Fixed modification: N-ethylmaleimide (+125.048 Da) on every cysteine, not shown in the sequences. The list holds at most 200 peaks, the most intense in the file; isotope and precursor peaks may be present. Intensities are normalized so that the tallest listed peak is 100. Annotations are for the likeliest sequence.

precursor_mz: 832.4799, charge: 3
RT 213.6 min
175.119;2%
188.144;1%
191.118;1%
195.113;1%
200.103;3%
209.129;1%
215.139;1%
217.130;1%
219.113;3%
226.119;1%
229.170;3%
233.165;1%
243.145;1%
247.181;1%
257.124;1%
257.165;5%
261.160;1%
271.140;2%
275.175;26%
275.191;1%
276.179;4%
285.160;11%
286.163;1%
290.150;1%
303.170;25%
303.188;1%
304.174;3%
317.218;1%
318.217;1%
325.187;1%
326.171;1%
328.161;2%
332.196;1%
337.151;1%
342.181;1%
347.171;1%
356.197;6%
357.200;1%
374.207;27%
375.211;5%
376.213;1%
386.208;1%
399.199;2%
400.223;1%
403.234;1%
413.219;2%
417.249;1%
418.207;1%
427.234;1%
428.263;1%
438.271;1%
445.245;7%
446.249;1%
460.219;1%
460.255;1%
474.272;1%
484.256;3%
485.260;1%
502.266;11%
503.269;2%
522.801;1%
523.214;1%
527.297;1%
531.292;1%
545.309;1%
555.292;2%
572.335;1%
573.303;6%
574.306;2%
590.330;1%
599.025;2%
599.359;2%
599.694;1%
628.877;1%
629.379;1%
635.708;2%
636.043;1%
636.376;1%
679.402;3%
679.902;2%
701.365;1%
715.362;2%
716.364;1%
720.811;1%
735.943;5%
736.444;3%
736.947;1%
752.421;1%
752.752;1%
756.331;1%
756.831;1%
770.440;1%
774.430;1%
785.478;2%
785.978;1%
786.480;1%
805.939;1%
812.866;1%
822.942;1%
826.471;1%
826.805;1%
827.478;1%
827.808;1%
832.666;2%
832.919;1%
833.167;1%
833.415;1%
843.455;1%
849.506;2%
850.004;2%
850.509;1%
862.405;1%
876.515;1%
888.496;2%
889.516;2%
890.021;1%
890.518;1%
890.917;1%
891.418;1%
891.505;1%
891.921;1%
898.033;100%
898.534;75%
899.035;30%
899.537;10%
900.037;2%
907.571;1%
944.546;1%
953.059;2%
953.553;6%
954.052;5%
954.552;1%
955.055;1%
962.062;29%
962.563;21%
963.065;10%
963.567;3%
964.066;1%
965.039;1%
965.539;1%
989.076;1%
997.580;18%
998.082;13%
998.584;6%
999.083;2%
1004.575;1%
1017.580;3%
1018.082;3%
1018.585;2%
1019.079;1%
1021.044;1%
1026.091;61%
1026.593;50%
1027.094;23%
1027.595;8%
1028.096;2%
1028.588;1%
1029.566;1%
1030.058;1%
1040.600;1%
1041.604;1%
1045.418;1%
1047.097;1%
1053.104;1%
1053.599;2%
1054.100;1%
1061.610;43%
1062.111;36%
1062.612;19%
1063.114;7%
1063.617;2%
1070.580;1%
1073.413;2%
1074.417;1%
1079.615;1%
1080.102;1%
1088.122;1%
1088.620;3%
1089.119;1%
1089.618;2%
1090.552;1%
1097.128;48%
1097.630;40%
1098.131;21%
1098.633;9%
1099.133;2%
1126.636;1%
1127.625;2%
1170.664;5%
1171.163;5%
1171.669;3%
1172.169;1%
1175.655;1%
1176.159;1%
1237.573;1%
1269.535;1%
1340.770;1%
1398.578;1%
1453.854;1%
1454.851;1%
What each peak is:
y1 175.119
y4 428.263
y8 888.496
y9 2+ 522.801
y10 2+ 572.335
y11 2+ 628.877
y12 2+ 679.402
y13 2+ 735.943
y14 2+ 785.478
y15 2+ 849.506
y16 2+ 898.033
y17 2+ 962.062
y18 2+ 997.580
y19 2+ 1026.091
y20 2+ 1061.610
y21 2+ 1097.128
y22 2+ 1170.664
b2 303.170
b3 374.207
b4 445.245
b5 502.266
b6 573.303
b7 701.365
b18 2+ 953.059
y10-NH3 1126.636
y12-NH3 1340.770
y13-NH3 1453.854
y16-NH3 2+ 889.516
y17-NH3 2+ 953.553
y18-NH3 2+ 989.076
y19-NH3 2+ 1017.580
y20-NH3 2+ 1053.104
y21-H2O 2+ 1088.122
y21-NH3 2+ 1088.620
b2-H2O 285.160
b3-H2O 356.197
b4-H2O 427.234
b5-H2O 484.256
b6-H2O 555.292
b18-NH3 2+ 944.546
a2 275.175
a4 417.249
a5 474.272
a6 545.309
precursor-H2O 3+ 826.471
int(FA-CO) 191.118
int(AQ) 200.103
int(LT) 215.139
int(FA) 219.113
int(QP) 226.119
int(GAQ) 257.124
int(AAGA) 271.140
int(FAA) 290.150
int(PQV) 325.187
int(AGAQ) 328.161
int(FAAG) 347.171
int(PQVL) 438.271
a2 isotope 276.179
b2-H2O isotope 286.163
b2 isotope 304.174
b3-H2O isotope 357.200
b3 isotope 375.211
b3 2nd isotope 376.213
b4 isotope 446.249
b5-H2O isotope 485.260
b5 isotope 503.269
b6 isotope 574.306
y11 2+ isotope 629.379
y12 2+ isotope 679.902
y13 2+ isotope 736.444
y13 2+ 2nd isotope 736.947
y14 2+ isotope 785.978
y14 2+ 2nd isotope 786.480
precursor-H2O 3+ isotope 826.805
y15 2+ isotope 850.004
y15 2+ 2nd isotope 850.509
y16-NH3 2+ isotope 890.021
y16-NH3 2+ 2nd isotope 890.518
y16 2+ isotope 898.534
y16 2+ 2nd isotope 899.035
y16 2+ 3rd isotope 899.537
y17-NH3 2+ isotope 954.052
y17-NH3 2+ 2nd isotope 954.552
y17-NH3 2+ 3rd isotope 955.055
y17 2+ isotope 962.563
y17 2+ 2nd isotope 963.065
y17 2+ 3rd isotope 963.567
y18 2+ isotope 998.082
y18 2+ 2nd isotope 998.584
y18 2+ 3rd isotope 999.083
y19-NH3 2+ isotope 1018.082
y19-NH3 2+ 2nd isotope 1018.585
y19-NH3 2+ 3rd isotope 1019.079
y19 2+ isotope 1026.593
y19 2+ 2nd isotope 1027.094
y19 2+ 3rd isotope 1027.595
y20-NH3 2+ isotope 1053.599
y20-NH3 2+ 2nd isotope 1054.100
y20 2+ isotope 1062.111
y20 2+ 2nd isotope 1062.612
y20 2+ 3rd isotope 1063.114
y21-NH3 2+ isotope 1089.119
y21-NH3 2+ 2nd isotope 1089.618
y21 2+ isotope 1097.630
y21 2+ 2nd isotope 1098.131
y21 2+ 3rd isotope 1098.633
y22 2+ isotope 1171.163
y22 2+ 2nd isotope 1171.669
y22 2+ 3rd isotope 1172.169
y13-NH3 isotope 1454.851
Peptide matches:
1) (ac)-LFAAGAQPQVLTLVRPISYPVGR (0.80)
Measured neutral mass: 2494.418 Da

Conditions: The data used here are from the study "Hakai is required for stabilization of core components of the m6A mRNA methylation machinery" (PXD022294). Species of origin: Drosophila melanogaster. Experimental condition: strain: S2R+; material: cells; genotype: control knockdown (lacZ dsRNA). Digestion enzyme: trypsin. Note that the data were acquired on Q Exactive Plus with HCD fragmentation.